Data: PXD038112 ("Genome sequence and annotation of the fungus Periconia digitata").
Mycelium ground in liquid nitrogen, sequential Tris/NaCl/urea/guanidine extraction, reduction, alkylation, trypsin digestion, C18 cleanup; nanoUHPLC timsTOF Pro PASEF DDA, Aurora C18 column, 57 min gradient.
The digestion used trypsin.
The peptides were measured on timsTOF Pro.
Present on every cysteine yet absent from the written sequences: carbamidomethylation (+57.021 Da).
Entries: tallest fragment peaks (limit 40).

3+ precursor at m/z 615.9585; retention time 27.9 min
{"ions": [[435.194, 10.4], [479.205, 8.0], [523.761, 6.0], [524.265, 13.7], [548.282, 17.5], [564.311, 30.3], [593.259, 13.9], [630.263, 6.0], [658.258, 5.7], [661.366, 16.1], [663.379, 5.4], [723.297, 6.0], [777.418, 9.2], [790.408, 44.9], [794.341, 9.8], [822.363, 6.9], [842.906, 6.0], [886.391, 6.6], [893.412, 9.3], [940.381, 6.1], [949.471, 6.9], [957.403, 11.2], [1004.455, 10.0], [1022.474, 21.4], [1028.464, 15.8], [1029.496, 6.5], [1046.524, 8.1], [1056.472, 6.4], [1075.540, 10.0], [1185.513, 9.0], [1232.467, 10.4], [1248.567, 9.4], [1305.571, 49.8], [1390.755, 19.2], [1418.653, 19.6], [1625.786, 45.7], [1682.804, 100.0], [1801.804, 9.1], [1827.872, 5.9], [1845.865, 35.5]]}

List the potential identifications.
YGGNEHIDAVELLCQK
Confidence: 0.99

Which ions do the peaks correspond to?
1682.804 [y15+]; 1625.786 [y14+]; 790.408 [y6+]; 1845.865 [precursor+]; 548.282 [y4+]; 661.366 [y5+]; 593.259 [b11++]; 957.403 [b9+]; 435.194 [y3+]; 1075.540 [y9+]; 1185.513 [b11+]; 479.205 [b9++]; 1056.472 [b10+]; 940.381 [b9-NH3+]; 630.263 [a6+]; 658.258 [b6+]